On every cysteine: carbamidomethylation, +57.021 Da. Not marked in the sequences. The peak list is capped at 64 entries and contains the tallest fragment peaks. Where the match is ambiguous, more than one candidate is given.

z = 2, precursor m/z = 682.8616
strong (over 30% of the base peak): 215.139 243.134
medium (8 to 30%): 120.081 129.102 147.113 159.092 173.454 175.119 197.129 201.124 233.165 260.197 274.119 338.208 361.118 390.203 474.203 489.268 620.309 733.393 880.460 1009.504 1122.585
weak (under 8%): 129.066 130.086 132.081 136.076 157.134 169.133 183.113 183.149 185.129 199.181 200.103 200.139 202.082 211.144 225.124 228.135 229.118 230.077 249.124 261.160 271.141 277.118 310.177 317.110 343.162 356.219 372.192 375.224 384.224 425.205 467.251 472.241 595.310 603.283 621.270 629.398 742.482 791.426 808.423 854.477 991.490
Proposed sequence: EILEFLMNDLK, probability 99%
PTMs: none | Elemental formula: C62H101N13O19S | Theoretical neutral mass: 1363.7057 Da | Explained intensity: 73% | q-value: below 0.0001 | Measured neutral mass: 1363.709 Da | Order taken from the database: E1-I2
Fragment assignments: 147.113 [y1 +K], 260.197 [y2 +L], 375.224 [y3 +D], 489.268 [y4 +N], 620.309 [y5 +M], 733.393 [y6 +L], 880.460 [y7 +F], 1009.504 [y8 +E], 1122.585 [y9 +L], 243.134 [b2 +EI], 356.219 [b3 +L], 129.102 [y1-H2O], 130.086 [y1-NH3], 472.241 [y4-NH3], 603.283 [y5-NH3], 991.490 [y8-H2O], 225.124 [b2-H2O], 338.208 [b3-H2O], 467.251 [b4-H2O], 215.139 [a2], 201.124 [int DL-CO], 202.082 [int ND-CO], 229.118 [int DL], 230.077 [int ND], 233.165 [int FL-CO], 249.124 [int EF-CO], 261.160 [int FL], 277.118 [int EF], 343.162 [int NDL], 361.118 [int MND], 372.192 [int LEF-H2O], 390.203 [int LEF], 474.203 [int LMND], 120.081 [imm. F]

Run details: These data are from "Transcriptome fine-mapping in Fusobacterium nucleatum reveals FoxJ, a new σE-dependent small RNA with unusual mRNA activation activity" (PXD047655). The sample originates from Fusobacterium nucleatum subsp. nucleatum ATCC 23726. Conditions of this sample: strain: ATCC 23726; material: cells; genome: NZ_CP028109.1. Proteins were digested with trypsin. Acquired on Orbitrap Fusion with HCD.